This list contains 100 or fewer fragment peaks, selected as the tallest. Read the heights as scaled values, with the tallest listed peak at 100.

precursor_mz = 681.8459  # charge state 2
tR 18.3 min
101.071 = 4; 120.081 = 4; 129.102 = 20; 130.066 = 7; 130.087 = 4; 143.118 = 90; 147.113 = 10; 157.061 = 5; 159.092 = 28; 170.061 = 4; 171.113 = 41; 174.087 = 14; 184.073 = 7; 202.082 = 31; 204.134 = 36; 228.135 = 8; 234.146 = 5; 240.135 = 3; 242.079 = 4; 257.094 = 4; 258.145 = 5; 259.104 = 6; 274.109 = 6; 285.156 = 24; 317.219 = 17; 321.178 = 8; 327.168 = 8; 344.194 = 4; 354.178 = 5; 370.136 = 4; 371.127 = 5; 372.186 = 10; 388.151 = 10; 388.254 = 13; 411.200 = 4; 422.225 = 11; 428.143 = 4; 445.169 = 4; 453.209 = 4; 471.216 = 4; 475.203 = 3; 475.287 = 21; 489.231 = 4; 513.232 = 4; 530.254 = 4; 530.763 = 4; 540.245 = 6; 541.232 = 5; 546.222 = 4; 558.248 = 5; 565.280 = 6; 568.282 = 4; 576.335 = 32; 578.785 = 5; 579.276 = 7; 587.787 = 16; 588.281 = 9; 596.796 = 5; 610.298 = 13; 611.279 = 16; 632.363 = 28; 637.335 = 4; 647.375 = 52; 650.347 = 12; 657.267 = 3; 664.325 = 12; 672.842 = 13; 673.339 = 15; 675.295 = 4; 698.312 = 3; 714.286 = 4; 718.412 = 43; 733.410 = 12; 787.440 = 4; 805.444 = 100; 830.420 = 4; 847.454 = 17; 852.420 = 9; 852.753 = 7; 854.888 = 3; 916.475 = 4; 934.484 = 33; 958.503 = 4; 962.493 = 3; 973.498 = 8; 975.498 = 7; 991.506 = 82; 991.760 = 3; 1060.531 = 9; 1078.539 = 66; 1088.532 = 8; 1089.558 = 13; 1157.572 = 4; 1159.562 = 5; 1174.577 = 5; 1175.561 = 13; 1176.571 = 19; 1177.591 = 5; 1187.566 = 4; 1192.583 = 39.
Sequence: GINSGESAATSALGK
Chance of being right: 0.99
Modified residues: none
Molecular formula: C55H95N17O23
Monoisotopic mass: 1361.6787 Da
Precursor error: -1.0 ppm
Matched intensity: 70%
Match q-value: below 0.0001
Protein match: Tryptophan synthase beta chain (trpB, F0RA55)
Protein positions: 264-278
Neutral mass: 1361.677 Da
Peaks accounted for: {"129.10": "y1-H2O", "130.09": "y1-NH3", "143.12": "a2", "147.11": "y1", "171.11": "b2", "174.09": "int(NS-CO)", "184.07": "int(NS-H2O)", "202.08": "int(NS)", "204.13": "y2", "228.14": "int(IN)", "259.10": "int(NSG)", "285.16": "b3", "317.22": "y3", "344.19": "a4", "354.18": "b4-H2O", "372.19": "b4", "388.25": "y4", "411.20": "b5-H2O", "475.29": "y5", "530.25": "a6", "530.76": "y12-H2O(2+)", "540.25": "b6-H2O", "558.25": "b6", "576.34": "y6", "587.79": "y13-H2O(2+)", "588.28": "y13-NH3(2+)", "596.80": "y13(2+)", "647.38": "y7", "672.84": "precursor-H2O(2+)", "673.34": "precursor-NH3(2+)", "698.31": "b8-H2O", "718.41": "y8", "805.44": "y9", "916.48": "y10-H2O", "934.48": "y10", "973.50": "y11-H2O", "991.51": "y11", "1060.53": "y12-H2O", "1078.54": "y12", "1159.56": "b13", "1174.58": "y13-H2O", "1175.56": "y13-NH3", "1192.58": "y13"}

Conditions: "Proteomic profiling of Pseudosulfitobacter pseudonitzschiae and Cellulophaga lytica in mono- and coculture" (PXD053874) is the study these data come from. Species listed for the study: Cellulophaga lytica and Pseudosulfitobacter pseudonitzschiae. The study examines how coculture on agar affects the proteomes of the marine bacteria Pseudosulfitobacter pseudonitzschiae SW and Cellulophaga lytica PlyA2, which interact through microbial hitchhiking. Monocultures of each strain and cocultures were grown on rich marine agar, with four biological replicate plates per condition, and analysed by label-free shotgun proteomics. Proteolytic enzyme: trypsin. Spectra from Orbitrap Exploris 480, fragmentation method HCD.